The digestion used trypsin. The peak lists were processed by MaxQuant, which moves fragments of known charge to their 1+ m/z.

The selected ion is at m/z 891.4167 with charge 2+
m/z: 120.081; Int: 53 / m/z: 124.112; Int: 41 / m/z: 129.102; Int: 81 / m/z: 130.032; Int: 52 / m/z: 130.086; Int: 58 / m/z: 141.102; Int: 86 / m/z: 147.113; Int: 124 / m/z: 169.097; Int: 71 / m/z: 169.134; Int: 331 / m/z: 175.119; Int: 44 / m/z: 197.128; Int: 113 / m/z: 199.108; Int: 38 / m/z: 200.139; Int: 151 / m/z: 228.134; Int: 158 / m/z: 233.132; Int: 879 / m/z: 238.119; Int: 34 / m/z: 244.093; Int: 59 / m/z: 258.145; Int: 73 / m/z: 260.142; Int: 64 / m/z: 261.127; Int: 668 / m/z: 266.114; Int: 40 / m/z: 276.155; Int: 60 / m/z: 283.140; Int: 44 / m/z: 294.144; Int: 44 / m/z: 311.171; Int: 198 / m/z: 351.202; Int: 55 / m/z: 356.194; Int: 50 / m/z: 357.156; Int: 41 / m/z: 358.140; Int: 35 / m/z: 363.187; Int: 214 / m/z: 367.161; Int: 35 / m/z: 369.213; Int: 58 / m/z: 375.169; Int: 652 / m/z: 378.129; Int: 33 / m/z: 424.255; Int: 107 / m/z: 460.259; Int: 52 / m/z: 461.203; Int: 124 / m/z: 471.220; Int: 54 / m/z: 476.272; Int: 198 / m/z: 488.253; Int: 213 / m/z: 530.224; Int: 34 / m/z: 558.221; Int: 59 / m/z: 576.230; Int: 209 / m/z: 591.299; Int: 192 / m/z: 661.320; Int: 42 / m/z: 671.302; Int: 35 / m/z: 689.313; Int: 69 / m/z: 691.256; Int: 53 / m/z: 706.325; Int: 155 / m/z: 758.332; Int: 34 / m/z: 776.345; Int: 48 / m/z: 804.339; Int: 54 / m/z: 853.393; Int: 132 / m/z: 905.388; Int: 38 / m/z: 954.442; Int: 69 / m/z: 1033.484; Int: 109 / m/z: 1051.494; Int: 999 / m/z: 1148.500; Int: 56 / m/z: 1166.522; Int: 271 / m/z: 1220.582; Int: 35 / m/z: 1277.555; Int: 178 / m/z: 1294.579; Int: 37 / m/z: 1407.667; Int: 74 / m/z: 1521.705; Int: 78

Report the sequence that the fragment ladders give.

Precursor (2+) at m/z 891.4167: neutral mass 1780.819 Da.

We read the y series from the C-terminus, starting from water plus a proton (19.018):
y1 147.113: +128.095 = K
y2 276.155: +129.042 = E
y3 363.187: +87.032 = S
y4 476.272: +113.085 = L/I
y5 591.299: +115.027 = D
y6 706.325: +115.026 = D
y7 853.393: +147.068 = F
y8 954.442: +101.049 = T
y9 1051.494: +97.052 = P
y10 1166.522: +115.028 = D
y11 1294.579: +128.057 = Q
y12 1407.667: +113.088 = L/I
y13 1521.705: +114.038 = N
Step from the last y ion to MH+: 260.12 = a gap (could be L/I + M(+15.99), or P + Y, in either order)

b ladder, read from the N-terminal end, beginning with a proton (1.007):
b2 261.127: +260.120 = a gap (could be L/I + M(+15.99), or P + Y, in either order)
b3 375.169: +114.042 = N
b4 488.253: +113.084 = L/I

Sequence with mass gaps: <gap 260.120>NLQDPTFDDLSEK. L stands for leucine or isoleucine, which have the same mass.

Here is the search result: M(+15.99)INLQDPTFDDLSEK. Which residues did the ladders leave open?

Gap 260.120 -> M(+15.99)I (260.119)
Its calculated mass is 1780.819 Da, and the precursor gives 1780.819.

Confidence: 0.99
Fragment matches: {"1051.49": "y9", "233.13": "a2", "261.13": "b2", "375.17": "b3", "1166.52": "y10", "363.19": "y3", "488.25": "b4", "576.23": "internal PTFDD", "476.27": "y4", "311.17": "b3-64", "591.30": "y5", "1277.56": "y11-17", "228.13": "internal IN", "706.33": "y6", "200.14": "internal IN-28", "853.39": "y7", "147.11": "y1", "461.20": "internal DPTF", "197.13": "b2-64", "1033.48": "y9-18", "424.26": "b4-64", "129.10": "y1-18", "1521.71": "y13", "1407.67": "y12", "258.15": "y2-18", "954.44": "y8", "689.31": "internal PTFDDL", "276.16": "y2", "244.09": "internal QD", "130.09": "y1-17", "1148.50": "y10-18", "471.22": "internal NLQD", "120.08": "imm F", "460.26": "a4", "356.19": "internal NLQ", "357.16": "b3-18", "199.11": "internal PT", "1294.58": "y11", "358.14": "b3-17", "378.13": "internal FDD"}